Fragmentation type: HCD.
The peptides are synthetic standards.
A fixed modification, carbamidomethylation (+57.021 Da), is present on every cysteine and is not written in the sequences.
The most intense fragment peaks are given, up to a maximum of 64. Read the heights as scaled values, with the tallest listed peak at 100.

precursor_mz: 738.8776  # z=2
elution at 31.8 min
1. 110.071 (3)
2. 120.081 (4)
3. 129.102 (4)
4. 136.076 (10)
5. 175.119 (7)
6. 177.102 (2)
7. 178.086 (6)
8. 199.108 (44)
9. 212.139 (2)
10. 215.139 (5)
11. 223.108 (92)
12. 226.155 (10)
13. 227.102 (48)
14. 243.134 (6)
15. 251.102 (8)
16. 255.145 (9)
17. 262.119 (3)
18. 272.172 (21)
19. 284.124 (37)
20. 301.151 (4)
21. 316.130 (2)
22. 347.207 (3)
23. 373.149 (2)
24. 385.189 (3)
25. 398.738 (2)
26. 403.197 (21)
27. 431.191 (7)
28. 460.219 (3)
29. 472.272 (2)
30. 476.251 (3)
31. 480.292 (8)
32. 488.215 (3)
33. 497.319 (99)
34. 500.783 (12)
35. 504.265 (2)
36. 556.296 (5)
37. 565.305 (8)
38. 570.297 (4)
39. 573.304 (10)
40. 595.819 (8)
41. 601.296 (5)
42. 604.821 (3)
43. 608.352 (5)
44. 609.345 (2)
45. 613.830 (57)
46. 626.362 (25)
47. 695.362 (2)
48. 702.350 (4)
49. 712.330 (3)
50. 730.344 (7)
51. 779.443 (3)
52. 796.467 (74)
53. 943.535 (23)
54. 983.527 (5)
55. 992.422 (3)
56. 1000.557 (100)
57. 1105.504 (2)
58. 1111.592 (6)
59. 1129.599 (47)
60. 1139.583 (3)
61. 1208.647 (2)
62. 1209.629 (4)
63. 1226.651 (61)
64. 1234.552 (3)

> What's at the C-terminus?
It is arginine (R).

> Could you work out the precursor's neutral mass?
The value is 1475.741 Da, the product of (m/z − 1.00728) and 2.

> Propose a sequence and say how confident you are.
SYPEGFGLEPKPR (99%)

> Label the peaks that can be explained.
175.119 y1 +R; 272.172 y2 +P; 497.319 y4 +PK; 626.362 y5 +E; 796.467 y7 +GL; 398.738 y7 2+; 943.535 y8 +F; 472.272 y8 2+; 1000.557 y9 +G; 500.783 y9 2+; 1129.599 y10 +E; 565.305 y10 2+; 1226.651 y11 +P; 613.830 y11 2+; 695.362 y12 2+ +Y; 251.102 b2 +SY; 255.145 y2-NH3; 480.292 y4-NH3; 608.352 y5-H2O; 779.443 y7-NH3; 983.527 y9-NH3; 1111.592 y10-H2O; 556.296 y10-H2O 2+; 1208.647 y11-H2O; 1209.629 y11-NH3; 604.821 y11-H2O 2+; 223.108 a2; 199.108 internal PE-CO; 215.139 internal LE-CO; 226.155 internal PK; 227.102 internal PE; 243.134 internal LE; 262.119 internal GFG; 284.124 internal PEG; 431.191 internal PEGF; 488.215 internal PEGFG; 601.296 internal PEGFGL; 120.081 immonium F; 136.076 immonium Y